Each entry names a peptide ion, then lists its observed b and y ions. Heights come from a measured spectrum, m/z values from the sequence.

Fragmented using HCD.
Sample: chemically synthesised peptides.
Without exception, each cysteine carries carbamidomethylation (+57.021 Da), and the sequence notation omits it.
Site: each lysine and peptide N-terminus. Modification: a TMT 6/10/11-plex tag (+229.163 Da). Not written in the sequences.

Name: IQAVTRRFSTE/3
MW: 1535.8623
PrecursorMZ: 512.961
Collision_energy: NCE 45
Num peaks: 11
148.060 34 y1+
249.108 12 y2+
343.254 62 b1+
449.787 6 b6++
471.313 100 b2+
533.786 5 y9++
542.350 73 b3+
597.815 8 y10++
639.310 10 y5+
641.418 17 b4+
742.466 4 b5+

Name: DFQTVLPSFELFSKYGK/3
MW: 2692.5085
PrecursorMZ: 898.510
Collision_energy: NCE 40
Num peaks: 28
345.197 59 b1+
376.276 16 y1+
433.297 28 y2+
477.313 5 y4++
492.266 33 b2+
520.829 9 y5++
594.363 7 y6++
596.361 38 y3+
620.324 61 b3+
650.905 11 y7++
715.426 3 y8++
721.372 100 b4+
788.961 2 y9++
820.440 85 b5+
832.477 4 y10++
881.003 22 y11++
933.524 61 b6+
937.545 5 y12++
953.618 11 y4+
1030.577 7 b7+
1040.651 22 y5+
1117.609 5 b8+
1187.719 18 y6+
1300.803 8 y7+
1393.720 2 b10+
1429.846 4 y8+
1576.914 3 y9+
1760.999 6 y11+

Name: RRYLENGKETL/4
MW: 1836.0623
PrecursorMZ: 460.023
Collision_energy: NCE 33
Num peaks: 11
132.102 16 y1+
233.150 16 y2+
316.526 2 b5+++
354.540 3 b6+++
373.547 8 b7+++
474.285 3 b5++
492.633 47 b8+++
531.306 7 b6++
535.647 100 b9+++
559.817 3 b7++
569.330 29 b10+++

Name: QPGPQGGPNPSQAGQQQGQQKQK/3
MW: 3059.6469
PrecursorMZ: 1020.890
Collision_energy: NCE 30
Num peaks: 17
358.229 100 b1+
376.276 8 y1+
504.334 8 y2+
512.303 8 b3+
587.869 8 y6++
715.928 8 y8++
737.414 8 b5+
808.468 17 y10++
843.986 17 y11++
851.457 17 b7+
1000.058 42 y14++
1062.553 33 b9+
1105.606 8 y16++
1162.627 17 y18++
1174.731 17 y6+
1275.183 17 y20++
1352.220 83 y22++